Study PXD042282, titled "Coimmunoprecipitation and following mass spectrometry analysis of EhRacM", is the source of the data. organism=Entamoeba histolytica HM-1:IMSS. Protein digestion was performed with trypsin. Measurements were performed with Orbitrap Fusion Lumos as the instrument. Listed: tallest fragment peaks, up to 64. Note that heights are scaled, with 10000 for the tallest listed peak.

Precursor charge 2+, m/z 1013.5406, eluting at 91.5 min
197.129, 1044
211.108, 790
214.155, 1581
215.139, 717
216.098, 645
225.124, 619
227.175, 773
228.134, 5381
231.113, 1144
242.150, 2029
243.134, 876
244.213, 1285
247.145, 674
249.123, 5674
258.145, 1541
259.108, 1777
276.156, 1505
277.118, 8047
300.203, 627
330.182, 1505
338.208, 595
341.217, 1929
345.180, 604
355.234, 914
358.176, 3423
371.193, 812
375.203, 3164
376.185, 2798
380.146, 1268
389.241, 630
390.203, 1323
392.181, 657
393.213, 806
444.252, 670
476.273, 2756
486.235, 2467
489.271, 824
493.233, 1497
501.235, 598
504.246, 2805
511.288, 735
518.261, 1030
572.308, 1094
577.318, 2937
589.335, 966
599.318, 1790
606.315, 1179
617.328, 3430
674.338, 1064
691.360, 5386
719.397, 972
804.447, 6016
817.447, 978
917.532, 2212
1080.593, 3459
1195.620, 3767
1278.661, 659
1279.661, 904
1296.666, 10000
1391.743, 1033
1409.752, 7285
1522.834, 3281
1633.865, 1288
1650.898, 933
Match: EFVQLLTDYILNTSIEK
Match confidence: 99%
Other contenders: n/a
Explained intensity: 86%
Cleavages seen: 14 of 16
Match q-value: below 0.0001
Protein: HECT-type E3 ubiquitin transferase (EHI_011530, C4M9I9)
Residues: 500-516
Species: Entamoeba histolytica
Residues the ladder does not order: E1-F2, E16-K17
Peak identities:
ion	m/z
y2	276.156
y3	389.241
y4	476.273
y5	577.318
y6	691.360
y7	804.447
y8	917.532
y9	1080.593
y10	1195.620
y11	1296.666
y12	1409.752
y13	1522.834
y14	1650.898
b2	277.118
b3	376.185
b4	504.246
b5	617.328
y2-H2O	258.145
y6-NH3	674.338
y11-H2O	1278.661
y12-H2O	1391.743
y14-NH3	1633.865
y14-NH3²⁺	817.447
b2-H2O	259.108
b3-H2O	358.176
b4-H2O	486.235
b5-H2O	599.318
a2	249.123
a5	589.335
internal LT-H2O	197.129
internal QL-CO	214.155
internal LT	215.139
internal NT	216.098
internal IE-H2O	225.124
internal LL	227.175
internal VQ	228.134
internal QL	242.150
internal IE	243.134
internal FV	247.145
internal VQL	341.217
internal QLL	355.234
internal FVQ	375.203
internal TDY	380.146
internal DYI	392.181
y11-H2O M+1	1279.661